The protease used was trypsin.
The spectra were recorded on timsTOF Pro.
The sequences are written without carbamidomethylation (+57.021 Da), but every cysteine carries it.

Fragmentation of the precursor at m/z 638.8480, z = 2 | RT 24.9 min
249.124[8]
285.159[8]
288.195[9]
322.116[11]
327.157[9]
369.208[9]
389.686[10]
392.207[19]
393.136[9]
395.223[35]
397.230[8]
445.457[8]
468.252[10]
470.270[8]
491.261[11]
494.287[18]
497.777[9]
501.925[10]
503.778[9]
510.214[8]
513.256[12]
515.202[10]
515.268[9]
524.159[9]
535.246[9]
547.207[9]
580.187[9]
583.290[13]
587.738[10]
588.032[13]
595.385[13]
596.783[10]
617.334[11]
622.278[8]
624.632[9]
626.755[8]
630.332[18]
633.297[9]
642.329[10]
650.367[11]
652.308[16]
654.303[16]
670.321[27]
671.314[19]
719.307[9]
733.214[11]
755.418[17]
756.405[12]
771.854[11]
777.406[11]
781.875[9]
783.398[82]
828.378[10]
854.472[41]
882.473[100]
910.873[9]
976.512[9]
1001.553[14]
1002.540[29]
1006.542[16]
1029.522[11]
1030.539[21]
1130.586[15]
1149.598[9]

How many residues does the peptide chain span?
Its length is 11 residues.

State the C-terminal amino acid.
Lysine (K)

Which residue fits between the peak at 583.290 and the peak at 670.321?
For a gap of 87.031, the match is serine (S), with residue mass 87.032.

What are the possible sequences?
NRPTNSIVFTK
Probability correct: 99%
Alternative assignments: -

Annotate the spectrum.
882.473: b8
783.398: b7
854.472: a8
395.223: y3
670.321: b6
392.207: b7++
630.332: precursor-NH3++
1006.542: y9
652.308: b6-H2O
1130.586: b10
583.290: b5
642.329: a6
503.778: y9++
515.268: b9++

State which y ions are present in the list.
y3 and y9.